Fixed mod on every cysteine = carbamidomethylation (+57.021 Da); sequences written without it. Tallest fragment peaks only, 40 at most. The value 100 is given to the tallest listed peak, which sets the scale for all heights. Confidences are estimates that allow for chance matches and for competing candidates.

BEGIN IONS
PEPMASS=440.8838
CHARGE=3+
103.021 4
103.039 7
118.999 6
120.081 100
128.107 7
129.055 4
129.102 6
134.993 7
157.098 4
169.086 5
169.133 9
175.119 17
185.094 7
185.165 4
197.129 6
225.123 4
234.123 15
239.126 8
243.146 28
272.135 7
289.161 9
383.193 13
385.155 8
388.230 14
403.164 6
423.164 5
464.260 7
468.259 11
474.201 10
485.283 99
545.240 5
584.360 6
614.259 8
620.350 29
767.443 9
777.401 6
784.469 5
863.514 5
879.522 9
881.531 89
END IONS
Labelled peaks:
175.119 y1 +R
474.201 b7
545.240 b8 +A
Best match: GGSSGAGADRSRSR (confidence 60%); alternatively another sequence or form (confidence 40%)
Measured neutral mass: 1319.630 Da

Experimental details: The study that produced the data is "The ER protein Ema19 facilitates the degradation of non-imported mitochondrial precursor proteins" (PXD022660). The study's record names Chlamydomonas reinhardtii and Saccharomyces cerevisiae. Experimental condition: material: cell lysate; medium: full medium with 2% glucose; extract: GFP-Trap co-immunoprecipitation, on-bead tryptic digest. Peptides were generated by digestion with trypsin. Which instrument? Q Exactive HF. Multiply charged fragments may be listed at their singly charged m/z, since the data were charge-deconvoluted.